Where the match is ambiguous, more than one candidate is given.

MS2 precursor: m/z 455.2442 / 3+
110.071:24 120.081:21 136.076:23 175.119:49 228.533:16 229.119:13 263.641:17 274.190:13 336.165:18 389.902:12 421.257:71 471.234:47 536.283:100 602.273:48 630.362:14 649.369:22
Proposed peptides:
* YVHAMLLDFVR (0.99)
Monoisotopic mass: 1362.7118 Da
Mass error: -0.8 ppm
Matched intensity: 85%
From protein: B box-type domain-containing protein (nhl-2, Q19818)
Organism: Caenorhabditis elegans
Neutral mass: 1362.711 Da
Stretches of unproven order: Y1-A4
Labelled peaks:
H immonium	110.071
F immonium	120.081
Y immonium	136.076
y1+	175.119
int. LD	229.119
y2+	274.190
y3+	421.257
b4+	471.234
y4+	536.283
b5+	602.273
y5+	649.369

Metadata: Source organism: Caenorhabditis elegans. The sample: material: whole animals, neuronal proteins labelled by TurboID; genotype: pan-neuronal pkc-1(A160E) gain of function; pan-neuronal TurboID; time: young adult; extract: streptavidin-enriched proteins, total peptides. Digestion was done with trypsin. Recorded with HCD fragmentation (instrument: Q Exactive HF).